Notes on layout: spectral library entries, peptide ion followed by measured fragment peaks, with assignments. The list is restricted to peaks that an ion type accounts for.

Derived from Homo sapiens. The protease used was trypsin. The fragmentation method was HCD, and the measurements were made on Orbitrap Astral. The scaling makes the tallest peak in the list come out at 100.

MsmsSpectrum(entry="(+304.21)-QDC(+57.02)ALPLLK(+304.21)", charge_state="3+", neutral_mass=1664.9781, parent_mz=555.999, peak_list=[(305.21, 13, "cleaved tag"), (387.77, 25, "y4^2+"), (433.27, 34, "b1"), (451.32, 100, "y1"), (548.30, 42, "b2"), (564.40, 34, "y2"), (774.54, 17, "y4"), (779.37, 40, "b4")])
Chance of being right: 99%

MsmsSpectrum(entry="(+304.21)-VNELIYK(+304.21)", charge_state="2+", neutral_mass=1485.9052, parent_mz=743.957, peak_list=[(305.21, 68, "cleaved tag"), (376.29, 26, "a1"), (404.28, 52, "b1"), (451.32, 80, "y1"), (518.33, 17, "b2"), (614.38, 73, "y2"), (647.36, 57, "b3"), (727.47, 39, "y3"), (760.45, 100, "b4"), (873.54, 70, "b5"), (951.58, 23, "y5-H2O"), (1036.60, 49, "b6")])
Chance of being right: 99%

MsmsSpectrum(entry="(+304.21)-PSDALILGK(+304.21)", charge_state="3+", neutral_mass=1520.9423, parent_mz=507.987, peak_list=[(305.21, 9, "cleaved tag"), (451.32, 22, "y1"), (461.30, 3, "a2"), (489.30, 4, "b2"), (604.32, 42, "b3"), (621.43, 37, "y3"), (647.37, 7, "a4"), (675.36, 100, "b4"), (760.45, 19, "a5"), (788.44, 71, "b5"), (901.53, 12, "b6")])
Chance of being right: 99%

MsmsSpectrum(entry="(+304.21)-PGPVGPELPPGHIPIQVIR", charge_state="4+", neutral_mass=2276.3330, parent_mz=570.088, peak_list=[(110.07, 100, "imm. H"), (284.12, 9, "int(GPE)"), (292.14, 8, "int(PGH)"), (305.21, 6, "cleaved tag"), (377.23, 4, "y10^3+"), (389.19, 8, "int(PPGH)"), (459.29, 55, "b2"), (488.31, 4, "y8^2+"), (502.28, 6, "int(PPGHI)"), (515.33, 4, "y4"), (613.87, 38, "y11^2+"), (627.42, 9, "a4"), (655.41, 7, "b4"), (712.44, 16, "b5"), (725.46, 32, "y6"), (783.46, 8, "y14^2+"), (838.55, 6, "y7"), (1129.68, 13, "y10"), (1226.74, 13, "y11")])
Chance of being right: 99%